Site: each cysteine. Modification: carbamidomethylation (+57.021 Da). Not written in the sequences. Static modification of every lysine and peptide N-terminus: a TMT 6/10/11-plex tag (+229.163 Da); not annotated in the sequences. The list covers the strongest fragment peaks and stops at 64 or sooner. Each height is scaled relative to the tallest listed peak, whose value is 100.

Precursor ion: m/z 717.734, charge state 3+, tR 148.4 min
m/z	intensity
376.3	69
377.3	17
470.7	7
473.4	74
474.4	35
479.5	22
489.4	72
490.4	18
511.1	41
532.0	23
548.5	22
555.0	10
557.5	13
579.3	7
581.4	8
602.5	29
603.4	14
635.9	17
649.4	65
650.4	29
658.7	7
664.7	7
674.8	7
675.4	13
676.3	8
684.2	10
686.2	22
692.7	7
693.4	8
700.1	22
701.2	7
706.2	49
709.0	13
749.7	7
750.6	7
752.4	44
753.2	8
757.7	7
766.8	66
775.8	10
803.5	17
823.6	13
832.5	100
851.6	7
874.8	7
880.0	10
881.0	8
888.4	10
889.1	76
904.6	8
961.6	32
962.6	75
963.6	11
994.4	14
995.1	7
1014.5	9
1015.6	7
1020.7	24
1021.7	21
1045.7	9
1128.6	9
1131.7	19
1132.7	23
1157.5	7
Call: YQQPGPGSSPSSFLLK
Confidence: secure
Not ruled out: none found
Mods: only the fixed ones; Elemental formula: C93[13C]8H157N21[15N]2O28; Matched intensity: 33%; Bonds covered: 6 of 15; Protein match: Double-stranded RNA-specific adenosine deaminase (ADAR, P55265); Location: 27-42
Peak annotations: {"y2": 489.4, "y1": 376.3, "b3": 649.4, "y13²⁺": 752.4, "y7²⁺": 511.1, "y3": 602.5, "b3 M+1": 650.4, "y7": 1020.7, "b9": 1131.7, "y2 M+1": 490.4, "b5": 803.5, "y1 M+1": 377.3, "y3 M+1": 603.4, "b9-H2O²⁺": 557.5, "b15²⁺": 888.4}

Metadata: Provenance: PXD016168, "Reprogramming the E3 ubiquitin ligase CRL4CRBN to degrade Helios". Biological source: Homo sapiens. Recorded for this sample: run type: fraction series; strain: Jurkat; material: cells; health: T-cell acute lymphoblastic leukemia cell line; time: 4 hours; tmt channels: vehicle (DMSO) x3, ALV1 1 µM, ALV2 1 µM; fraction: 13. The protein sample was treated with trypsin for digestion. Spectra from Orbitrap Fusion Lumos, fragmentation method CID. Fragments were measured at unit resolution, so match them within 0.5 m/z.